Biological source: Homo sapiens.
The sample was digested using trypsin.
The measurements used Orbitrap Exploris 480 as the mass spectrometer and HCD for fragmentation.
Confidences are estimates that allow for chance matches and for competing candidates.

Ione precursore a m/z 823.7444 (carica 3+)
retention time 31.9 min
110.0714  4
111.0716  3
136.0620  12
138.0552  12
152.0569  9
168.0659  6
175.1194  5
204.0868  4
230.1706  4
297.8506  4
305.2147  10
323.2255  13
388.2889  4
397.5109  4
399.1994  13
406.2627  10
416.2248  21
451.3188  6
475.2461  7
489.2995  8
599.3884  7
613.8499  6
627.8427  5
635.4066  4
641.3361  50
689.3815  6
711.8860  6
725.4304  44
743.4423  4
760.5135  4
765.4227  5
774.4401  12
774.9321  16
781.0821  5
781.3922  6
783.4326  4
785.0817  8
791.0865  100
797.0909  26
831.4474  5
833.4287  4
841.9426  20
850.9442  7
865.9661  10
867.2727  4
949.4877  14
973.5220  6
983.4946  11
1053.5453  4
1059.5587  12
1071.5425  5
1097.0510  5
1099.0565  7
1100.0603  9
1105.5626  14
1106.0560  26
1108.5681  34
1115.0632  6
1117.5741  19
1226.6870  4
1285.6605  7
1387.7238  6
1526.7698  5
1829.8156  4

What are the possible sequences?
(tmtpro)-TPADRGPSPAPAPAAS(ph)PQPGSR
Match probability: 99%
Not ruled out: nothing close

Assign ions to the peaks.
p-H3PO4³⁺ (791.09); y_6 (641.34); y_4 (416.22); y_18-H3PO4²⁺ (841.94); y_12-H3PO4 (1117.57); y_10-H3PO4 (949.49); y_4-NH3 (399.20); y_21-H3PO4²⁺ (983.49); b_1 (406.26); tag ion (305.21); b_16-H3PO4²⁺ (865.97); y_14-H3PO4 (1285.66); y_10-H3PO4²⁺ (475.25); b_4 (689.38); b_12²⁺ (711.89); y_8-H3PO4 (781.39); b_10²⁺ (627.84); b_15²⁺ (831.45); y_17-H3PO4 (1526.77); y_1 (175.12)

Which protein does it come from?
Zinc finger protein ZFPM1 (ZFPM1, Q8IX07), residues 894 to 915.

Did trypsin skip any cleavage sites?
1 missed, following R5.

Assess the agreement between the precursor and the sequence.
The expected m/z is 823.7451, making the error -0.8 ppm.

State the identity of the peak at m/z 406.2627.
Peak m/z 406.2627 -> b_1: the first residue (T), charge 1+.